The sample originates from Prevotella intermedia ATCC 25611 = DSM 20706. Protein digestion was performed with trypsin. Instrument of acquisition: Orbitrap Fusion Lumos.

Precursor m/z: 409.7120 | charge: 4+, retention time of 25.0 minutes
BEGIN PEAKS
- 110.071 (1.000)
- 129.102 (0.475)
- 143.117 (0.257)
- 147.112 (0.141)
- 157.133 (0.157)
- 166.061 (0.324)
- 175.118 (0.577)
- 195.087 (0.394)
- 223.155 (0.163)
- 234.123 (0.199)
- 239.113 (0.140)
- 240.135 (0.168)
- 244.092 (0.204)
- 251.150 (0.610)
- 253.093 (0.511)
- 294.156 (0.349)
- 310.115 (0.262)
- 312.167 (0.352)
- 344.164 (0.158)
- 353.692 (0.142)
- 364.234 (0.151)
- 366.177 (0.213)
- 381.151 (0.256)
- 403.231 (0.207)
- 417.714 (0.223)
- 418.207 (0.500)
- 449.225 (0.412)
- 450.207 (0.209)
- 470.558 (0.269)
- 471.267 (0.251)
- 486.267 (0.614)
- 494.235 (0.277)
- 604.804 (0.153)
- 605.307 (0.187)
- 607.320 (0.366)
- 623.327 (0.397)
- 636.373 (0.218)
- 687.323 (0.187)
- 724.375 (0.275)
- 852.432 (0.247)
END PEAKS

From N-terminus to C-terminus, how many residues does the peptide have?
14 amino acid residues.

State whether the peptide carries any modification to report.
Yes, as follows: oxidation on M11.

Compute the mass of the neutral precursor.
The value is 1634.819 Da, the product of (m/z − 1.00728) and 4.

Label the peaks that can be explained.
m/z 175.118: y1 +R
m/z 403.231: y3 +LD
m/z 687.323: y5 +HM[+15.9949]
m/z 344.164: y5++
m/z 470.558: y12+++
m/z 364.234: b3 +ILH
m/z 240.135: b4++ +D
m/z 607.320: b6 +AG
m/z 486.267: y4-CH4SO
m/z 623.327: y5-CH4SO
m/z 312.167: y5-CH4SO++
m/z 724.375: y6-CH4SO
m/z 852.432: y7-CH4SO
m/z 450.207: y7-NH3++
m/z 244.092: internal DAG
m/z 366.177: internal LHD
m/z 381.151: internal HDAG
m/z 110.071: H immonium

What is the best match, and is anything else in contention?
ILHDAGIQTHM[+15.9949]LDR
Probability: 99%
Close rivals: none close

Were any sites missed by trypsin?
It has none.